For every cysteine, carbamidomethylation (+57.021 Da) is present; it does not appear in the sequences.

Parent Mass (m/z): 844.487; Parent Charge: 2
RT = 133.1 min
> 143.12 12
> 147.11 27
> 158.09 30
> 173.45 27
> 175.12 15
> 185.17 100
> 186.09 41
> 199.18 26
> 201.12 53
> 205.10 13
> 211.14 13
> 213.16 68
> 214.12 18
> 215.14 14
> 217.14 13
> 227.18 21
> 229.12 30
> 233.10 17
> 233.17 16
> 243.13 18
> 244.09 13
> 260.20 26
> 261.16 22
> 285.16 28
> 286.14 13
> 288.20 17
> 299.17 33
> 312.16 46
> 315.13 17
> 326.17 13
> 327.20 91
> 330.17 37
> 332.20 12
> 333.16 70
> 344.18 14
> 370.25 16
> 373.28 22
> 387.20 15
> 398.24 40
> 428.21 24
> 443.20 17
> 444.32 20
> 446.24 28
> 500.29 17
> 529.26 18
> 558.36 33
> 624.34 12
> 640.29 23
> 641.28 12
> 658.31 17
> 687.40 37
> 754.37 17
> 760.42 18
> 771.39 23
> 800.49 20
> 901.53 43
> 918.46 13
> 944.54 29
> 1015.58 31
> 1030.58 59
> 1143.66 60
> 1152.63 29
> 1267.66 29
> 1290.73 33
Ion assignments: 185.17: a2+, 327.20: b3+, 333.16: NAF internal, 213.16: b2+, 1143.66: y10+, 1030.58: y9+, 312.16: ETV-H2O internal, 901.53: y8+, 398.24: b4+, 330.17: ETV internal, 299.17: NAL internal, 1290.73: y11+, 558.36: y5+, 446.24: NAFL internal, 285.16: VNA internal, 147.11: y1+, 260.20: y2+, 428.21: VE(me)NA internal, 373.28: y3+, 444.32: y4+, 800.49: y7+, 370.25: a4+, 344.18: LET internal, 326.17: LET-H2O internal, 332.20: AFL internal
Call: LVNAFLETVE(me)NALLK
Match confidence: 0.30
Measured neutral mass: 1686.959 Da

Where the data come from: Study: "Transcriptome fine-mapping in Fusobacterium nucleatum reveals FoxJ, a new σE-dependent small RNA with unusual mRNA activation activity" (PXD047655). In terms of species, the sample is from Fusobacterium nucleatum subsp. nucleatum ATCC 23726. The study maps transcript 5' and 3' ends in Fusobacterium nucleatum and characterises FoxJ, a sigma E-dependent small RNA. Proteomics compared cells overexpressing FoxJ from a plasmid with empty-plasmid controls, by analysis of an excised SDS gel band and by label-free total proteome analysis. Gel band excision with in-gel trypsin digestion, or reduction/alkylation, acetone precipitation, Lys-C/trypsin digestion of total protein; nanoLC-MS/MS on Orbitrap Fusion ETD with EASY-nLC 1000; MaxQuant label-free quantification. Sample conditions: strain: ATCC 23726; material: cells; genome: NZ_CP028109.1. Protein digestion was performed with trypsin. Mass spectrometer Orbitrap Fusion, fragmentation HCD.